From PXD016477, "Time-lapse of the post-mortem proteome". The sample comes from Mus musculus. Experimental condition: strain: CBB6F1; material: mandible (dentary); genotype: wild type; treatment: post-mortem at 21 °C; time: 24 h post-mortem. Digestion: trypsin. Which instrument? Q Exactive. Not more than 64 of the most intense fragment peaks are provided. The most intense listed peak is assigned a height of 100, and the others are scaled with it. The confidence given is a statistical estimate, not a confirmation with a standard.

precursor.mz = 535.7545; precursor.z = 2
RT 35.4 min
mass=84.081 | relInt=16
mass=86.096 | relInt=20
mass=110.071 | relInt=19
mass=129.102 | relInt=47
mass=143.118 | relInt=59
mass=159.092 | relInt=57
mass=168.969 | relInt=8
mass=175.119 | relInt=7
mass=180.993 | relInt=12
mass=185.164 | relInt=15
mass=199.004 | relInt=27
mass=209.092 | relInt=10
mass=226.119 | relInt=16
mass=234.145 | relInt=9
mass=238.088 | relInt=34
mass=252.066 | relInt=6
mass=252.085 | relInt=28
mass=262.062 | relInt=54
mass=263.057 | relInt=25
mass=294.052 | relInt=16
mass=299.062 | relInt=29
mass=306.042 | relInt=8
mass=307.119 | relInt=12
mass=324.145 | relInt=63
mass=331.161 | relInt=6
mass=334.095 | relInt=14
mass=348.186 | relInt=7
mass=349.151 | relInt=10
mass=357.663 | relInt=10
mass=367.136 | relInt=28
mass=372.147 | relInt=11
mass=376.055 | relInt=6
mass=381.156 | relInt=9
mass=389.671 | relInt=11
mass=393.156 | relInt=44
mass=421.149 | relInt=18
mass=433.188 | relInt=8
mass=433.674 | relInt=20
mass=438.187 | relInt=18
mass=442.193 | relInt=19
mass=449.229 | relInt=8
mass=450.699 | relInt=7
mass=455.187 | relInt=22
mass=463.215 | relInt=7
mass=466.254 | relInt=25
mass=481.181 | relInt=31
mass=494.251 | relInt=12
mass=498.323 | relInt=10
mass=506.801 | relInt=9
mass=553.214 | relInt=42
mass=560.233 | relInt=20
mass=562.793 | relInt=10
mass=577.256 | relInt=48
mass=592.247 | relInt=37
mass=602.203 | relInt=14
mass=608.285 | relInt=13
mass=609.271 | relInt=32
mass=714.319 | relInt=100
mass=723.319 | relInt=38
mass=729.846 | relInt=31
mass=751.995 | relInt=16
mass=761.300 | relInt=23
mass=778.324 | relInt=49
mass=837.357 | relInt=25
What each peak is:
84.08 imm K-NH3
86.10 imm L/I
110.07 imm H
143.12 a2+
159.09 imm W
234.15 y2+
331.16 y3-NH3+
348.19 y3+
349.15 y6-NH3++
357.66 y6++
367.14 internal HND
438.19 internal WHN
442.19 y7-NH3++
450.70 y7++
463.22 y4+
466.25 a4+
481.18 internal HNDN
494.25 b4+
553.21 internal WHND
560.23 y5-NH3+
577.26 y5+
608.29 b5+
714.32 y6+
723.32 b6+
837.36 b7+
Peptide call: GIWHNDNKS [high, 99%]
Mods: none | Formula: C46H67N15O15 | Theoretical neutral mass: 1069.4941 Da | Precursor error: +0.3 ppm | Matched intensity: 44% | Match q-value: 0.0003 | Source protein: Creatine kinase M-type (Ckm, P07310) | Protein's organism: Mus musculus | Observed mass: 1069.494 Da | Specificity: one end was not made by the enzyme | Order not shown by the fragments: G1-I2, K8-S9